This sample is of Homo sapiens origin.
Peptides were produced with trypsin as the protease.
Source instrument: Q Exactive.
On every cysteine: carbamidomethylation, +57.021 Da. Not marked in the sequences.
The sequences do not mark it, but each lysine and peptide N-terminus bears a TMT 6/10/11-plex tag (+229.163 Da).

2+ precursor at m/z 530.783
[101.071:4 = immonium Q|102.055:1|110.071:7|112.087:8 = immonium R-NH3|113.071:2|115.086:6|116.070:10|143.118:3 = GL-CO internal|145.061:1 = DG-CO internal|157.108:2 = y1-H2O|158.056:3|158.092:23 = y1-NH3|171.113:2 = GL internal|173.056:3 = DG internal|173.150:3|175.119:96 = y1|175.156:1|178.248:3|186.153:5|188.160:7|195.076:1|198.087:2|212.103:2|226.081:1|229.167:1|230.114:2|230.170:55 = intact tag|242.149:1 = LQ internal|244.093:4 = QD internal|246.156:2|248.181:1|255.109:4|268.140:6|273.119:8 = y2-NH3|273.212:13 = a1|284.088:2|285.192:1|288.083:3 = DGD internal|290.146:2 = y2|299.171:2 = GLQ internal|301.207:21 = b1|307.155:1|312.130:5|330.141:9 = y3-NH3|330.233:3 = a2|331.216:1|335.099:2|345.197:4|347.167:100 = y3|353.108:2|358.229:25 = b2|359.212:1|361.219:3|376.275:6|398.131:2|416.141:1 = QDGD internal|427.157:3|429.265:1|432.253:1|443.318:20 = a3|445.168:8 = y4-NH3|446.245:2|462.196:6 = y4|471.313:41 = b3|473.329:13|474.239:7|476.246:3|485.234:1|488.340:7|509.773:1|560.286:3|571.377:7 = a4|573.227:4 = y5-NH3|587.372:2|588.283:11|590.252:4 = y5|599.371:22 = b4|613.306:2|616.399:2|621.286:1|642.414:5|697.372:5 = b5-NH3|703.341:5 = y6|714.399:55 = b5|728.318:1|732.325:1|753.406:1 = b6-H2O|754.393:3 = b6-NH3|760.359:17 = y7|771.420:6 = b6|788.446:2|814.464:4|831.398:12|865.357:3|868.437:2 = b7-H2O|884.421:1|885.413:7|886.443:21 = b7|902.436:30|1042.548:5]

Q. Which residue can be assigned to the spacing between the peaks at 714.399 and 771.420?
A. It works out to 57.021, which fits glycine (G) (residue mass 57.021).

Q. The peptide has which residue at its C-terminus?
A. Arginine, symbol R.

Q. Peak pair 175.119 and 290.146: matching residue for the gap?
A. Gap of 115.027 observed, consistent with residue mass 115.027 for aspartate (D).

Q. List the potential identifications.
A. AGLQDGDR (near certain, 99%)

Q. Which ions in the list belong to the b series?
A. b1, b2, b3, b4, b5, b6 and b7.

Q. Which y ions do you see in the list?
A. y1, y2, y3, y4, y5, y6 and y7.

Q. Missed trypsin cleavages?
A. No.

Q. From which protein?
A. Na(+)/H(+) exchange regulatory cofactor NHE-RF3 (PDZK1, Q5T2W1), residues 47 to 54.